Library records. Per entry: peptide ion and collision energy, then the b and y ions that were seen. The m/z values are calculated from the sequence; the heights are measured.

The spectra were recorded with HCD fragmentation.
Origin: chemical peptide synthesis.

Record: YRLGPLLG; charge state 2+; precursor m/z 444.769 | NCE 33
189.123|0.23 (y2)
294.169|0.16 (b5++)
320.172|0.04 (b2)
350.711|0.04 (b6++)
433.256|0.03 (b3)
490.277|0.17 (b4)
587.330|0.07 (b5)
700.414|1.00 (b6)

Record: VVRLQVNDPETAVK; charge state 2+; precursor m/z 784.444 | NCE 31
147.113|0.17 (y1)
246.181|0.12 (y2)
317.218|0.08 (y3)
355.245|0.02 (b3)
418.266|0.09 (y4)
462.767|0.06 (b8++)
511.293|0.02 (b9++)
575.814|0.06 (b10++)
596.388|0.06 (b5)
626.338|0.09 (b11++)
644.361|0.44 (y6)
661.857|0.02 (b12++)
695.456|0.02 (b6)
809.499|0.08 (b7)
924.526|1.00 (b8)
1150.621|0.10 (b10)
1322.706|0.16 (b12)
1421.775|0.03 (b13)

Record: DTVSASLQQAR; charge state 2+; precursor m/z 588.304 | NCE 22
175.119|0.07 (y1)
217.082|0.21 (b2)
246.156|0.09 (y2)
316.150|0.13 (b3)
374.215|0.14 (y3)
387.217|0.02 (y7++)
403.182|0.15 (b4)
430.733|0.07 (y8++)
474.219|0.05 (b5)
480.267|0.31 (y9++)
502.273|0.26 (y4)
561.251|0.05 (b6)
615.357|0.19 (y5)
674.336|0.04 (b7)
702.389|0.65 (y6)
773.426|0.38 (y7)
802.394|0.02 (b8)
860.458|1.00 (y8)
930.453|0.01 (b9)
959.527|0.13 (y9)
1001.490|0.02 (b10)

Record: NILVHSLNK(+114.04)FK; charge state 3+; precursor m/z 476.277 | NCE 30
147.113|0.13 (y1)
228.134|0.14 (b2)
294.181|0.10 (y2)
341.218|0.02 (b3)
446.256|0.04 (b8++)
494.272|1.00 (y7++)
536.319|0.10 (y3)
543.806|0.38 (y8++)
600.348|0.67 (y9++)
650.362|0.20 (y4)
656.890|0.10 (y10++)
664.378|0.02 (b6)
763.446|0.11 (y5)
850.478|0.37 (y6)
987.537|0.13 (y7)
1086.605|0.01 (y8)

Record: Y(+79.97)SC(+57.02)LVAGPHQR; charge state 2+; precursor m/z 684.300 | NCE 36
175.119|0.11 (y1)
297.659|0.01 (y5++)
303.178|0.08 (y2)
331.069|0.12 (b2)
333.178|0.03 (y6++)
382.712|0.02 (y7++)
440.236|0.03 (y3)
491.100|0.56 (b3)
519.269|0.02 (y9++)
537.289|0.16 (y4)
594.311|0.53 (y5)
604.184|0.04 (b4)
665.348|1.00 (y6)
764.416|0.59 (y7)
877.500|0.25 (y8)
1037.531|0.07 (y9)

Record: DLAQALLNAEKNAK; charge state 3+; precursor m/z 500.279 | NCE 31
147.113|0.10 (y1)
218.150|0.03 (y2)
229.118|0.67 (b2)
300.155|0.13 (b3)
332.193|0.07 (y3)
387.709|0.10 (y7++)
428.214|0.03 (b4)
444.251|0.19 (y8++)
460.288|0.10 (y4)
499.251|0.02 (b5)
500.793|0.32 (y9++)
536.311|0.59 (y10++)
589.330|0.10 (y5)
600.341|0.27 (y11++)
612.335|0.02 (b6)
635.859|1.00 (y12++)
641.344|0.01 (b12++)
660.367|0.17 (y6)
692.401|0.04 (y13++)
774.410|0.43 (y7)
887.495|0.36 (y8)
1000.579|0.16 (y9)
1071.616|0.19 (y10)

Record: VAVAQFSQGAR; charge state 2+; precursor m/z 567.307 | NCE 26
171.113|0.67 (b2)
175.119|0.05 (y1)
246.156|0.02 (y2)
270.181|0.44 (b3)
303.178|0.13 (y3)
341.218|0.17 (b4)
397.201|0.14 (y7++)
431.236|0.09 (y4)
432.720|0.10 (y8++)
469.277|0.09 (b5)
482.254|0.30 (y9++)
517.773|0.08 (y10++)
518.268|0.42 (y5)
616.345|0.05 (b6)
665.337|0.71 (y6)
703.377|0.01 (b7)
793.395|0.67 (y7)
831.436|0.01 (b8)
864.432|1.00 (y8)
959.495|0.01 (b10)
963.501|0.35 (y9)
1034.538|0.08 (y10)

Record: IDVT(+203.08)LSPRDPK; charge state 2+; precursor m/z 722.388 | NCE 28
147.113|0.04 (y1)
229.118|0.06 (b2)
244.166|1.00 (y2)
328.187|0.01 (b3)
608.333|0.01 (y9++)
612.346|0.12 (y5)
699.378|0.14 (y6)
812.462|0.07 (y7)
1200.611|0.34 (b9)

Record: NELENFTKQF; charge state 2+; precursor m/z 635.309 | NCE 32
166.086|0.19 (y1)
244.093|1.00 (b2)
294.145|0.19 (y2)
357.177|0.48 (b3)
422.240|0.26 (y3)
486.219|0.08 (b4)
523.287|0.17 (y4)
600.262|0.03 (b5)
670.356|0.09 (y5)
747.331|0.06 (b6)
784.399|0.15 (y6)
848.378|0.02 (b7)
913.441|0.15 (y7)
976.473|0.01 (b8)
1026.526|0.15 (y8)
1104.532|0.03 (b9)

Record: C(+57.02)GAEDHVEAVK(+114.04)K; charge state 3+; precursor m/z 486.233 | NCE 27
147.113|0.10 (y1)
218.059|0.08 (b2)
289.096|0.14 (b3)
335.616|0.32 (b6++)
385.150|0.19 (b7++)
389.251|0.17 (y2)
394.237|0.06 (y6++)
462.767|0.10 (y7++)
485.190|0.07 (b9++)
488.319|0.12 (y3)
520.280|0.32 (y8++)
533.166|0.08 (b5)
559.356|0.26 (y4)
584.801|0.29 (y9++)
620.320|0.93 (y10++)
648.831|1.00 (y11++)
670.225|0.25 (b6)
688.399|0.55 (y5)
787.467|0.29 (y6)

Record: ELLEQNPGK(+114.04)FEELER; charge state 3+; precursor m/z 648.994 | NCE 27
175.119|0.13 (y1)
243.134|0.44 (b2)
304.162|0.09 (y2)
356.218|0.04 (b3)
411.703|0.03 (y6++)
417.246|0.14 (y3)
532.772|0.09 (y7++)
546.288|0.32 (y4)
561.283|0.09 (y8++)
562.291|0.04 (b9++)
609.809|1.00 (y9++)
613.319|0.02 (b5)
666.831|0.26 (y10++)
675.331|0.38 (y5)
727.362|0.04 (b6)
730.860|0.12 (y11++)
795.381|0.23 (y12++)
822.399|0.75 (y6)
824.415|0.07 (b7)
851.923|0.46 (y13++)
881.436|0.06 (b8)
908.465|0.04 (y14++)
1064.537|0.04 (y7)
1121.559|0.05 (y8)
1218.611|0.28 (y9)
1332.654|0.07 (y10)